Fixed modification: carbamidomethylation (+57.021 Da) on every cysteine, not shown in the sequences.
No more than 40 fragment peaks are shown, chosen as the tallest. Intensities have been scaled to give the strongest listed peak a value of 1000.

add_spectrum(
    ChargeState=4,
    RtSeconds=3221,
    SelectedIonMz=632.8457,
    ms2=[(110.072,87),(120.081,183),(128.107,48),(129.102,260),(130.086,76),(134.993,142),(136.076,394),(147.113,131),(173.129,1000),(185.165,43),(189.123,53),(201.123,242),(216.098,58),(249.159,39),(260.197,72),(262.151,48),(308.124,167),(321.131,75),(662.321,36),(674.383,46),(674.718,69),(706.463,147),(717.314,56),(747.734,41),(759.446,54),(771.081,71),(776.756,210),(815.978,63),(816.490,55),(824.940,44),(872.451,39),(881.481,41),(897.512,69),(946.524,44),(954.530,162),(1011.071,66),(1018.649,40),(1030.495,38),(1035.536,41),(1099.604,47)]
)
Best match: SLSGYINYLDRNNPSKPLHVIK (firm, 99%)
Calculated mass: 2527.3547 Da
Precursor mass error: -0.4 ppm
Intensity explained: 74%
Cleavages seen: 11 of 21
From protein: WD repeat-containing protein 1 (WDR1, O75083)
Location: 296-317
Observed mass: 2527.354 Da
Ions assigned:
110.072,Imm-H
129.102,y(1)-H2O
130.086,y(1)-NH3
136.076,Imm-Y
147.113,y(1)
173.129,a(2)
201.123,b(2)
260.197,y(2)
308.124,internal-SGY
674.383,y(17)+++
674.718,y(17)+++ iso1
706.463,y(6)
747.734,y(19)+++
759.446,y(13)++
776.756,y(20)+++
815.978,y(14)++
897.512,y(15)++
954.530,y(16)++
1011.071,y(17)++
1018.649,y(9)

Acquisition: Material from Homo sapiens was analysed. Fragmentation type: HCD.